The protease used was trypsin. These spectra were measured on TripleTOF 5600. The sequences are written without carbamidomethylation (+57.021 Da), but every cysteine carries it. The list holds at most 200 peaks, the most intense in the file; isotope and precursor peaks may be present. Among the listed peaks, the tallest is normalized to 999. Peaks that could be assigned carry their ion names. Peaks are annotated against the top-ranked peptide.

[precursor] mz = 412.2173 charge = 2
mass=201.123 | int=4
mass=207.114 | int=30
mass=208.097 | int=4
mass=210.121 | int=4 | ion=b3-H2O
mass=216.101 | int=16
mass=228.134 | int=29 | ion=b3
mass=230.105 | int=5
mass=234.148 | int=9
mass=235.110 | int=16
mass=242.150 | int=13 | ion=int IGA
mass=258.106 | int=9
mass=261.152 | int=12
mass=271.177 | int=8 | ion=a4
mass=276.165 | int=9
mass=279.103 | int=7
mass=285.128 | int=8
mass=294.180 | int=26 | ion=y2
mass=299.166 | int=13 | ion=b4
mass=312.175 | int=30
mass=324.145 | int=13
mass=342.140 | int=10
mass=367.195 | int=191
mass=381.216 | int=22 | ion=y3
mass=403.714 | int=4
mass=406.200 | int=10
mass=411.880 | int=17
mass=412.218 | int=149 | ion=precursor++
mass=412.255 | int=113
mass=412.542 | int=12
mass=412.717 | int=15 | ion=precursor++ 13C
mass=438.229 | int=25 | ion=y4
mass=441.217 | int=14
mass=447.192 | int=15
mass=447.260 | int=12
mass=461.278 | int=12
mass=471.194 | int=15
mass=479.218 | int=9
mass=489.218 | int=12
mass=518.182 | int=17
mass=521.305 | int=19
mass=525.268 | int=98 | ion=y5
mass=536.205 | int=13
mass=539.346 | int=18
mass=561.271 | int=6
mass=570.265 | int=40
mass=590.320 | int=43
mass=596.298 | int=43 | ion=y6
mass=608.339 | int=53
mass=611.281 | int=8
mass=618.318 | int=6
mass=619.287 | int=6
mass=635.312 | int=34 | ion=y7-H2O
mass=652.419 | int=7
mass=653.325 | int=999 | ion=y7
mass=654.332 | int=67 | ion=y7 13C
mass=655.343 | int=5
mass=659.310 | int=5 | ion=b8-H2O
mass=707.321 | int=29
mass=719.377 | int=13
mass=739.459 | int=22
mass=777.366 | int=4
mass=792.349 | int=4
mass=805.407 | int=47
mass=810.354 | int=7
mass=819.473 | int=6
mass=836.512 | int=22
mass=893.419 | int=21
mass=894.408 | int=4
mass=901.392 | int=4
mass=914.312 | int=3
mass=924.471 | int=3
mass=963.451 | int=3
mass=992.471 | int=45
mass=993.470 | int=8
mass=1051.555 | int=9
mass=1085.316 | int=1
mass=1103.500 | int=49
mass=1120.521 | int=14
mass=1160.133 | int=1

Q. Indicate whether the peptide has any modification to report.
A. No modifications to list.

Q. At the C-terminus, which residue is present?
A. It is lysine (K).

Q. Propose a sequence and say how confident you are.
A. {"GIGASGSFK": "99%"}

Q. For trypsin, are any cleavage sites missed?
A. Missed cleavages: none.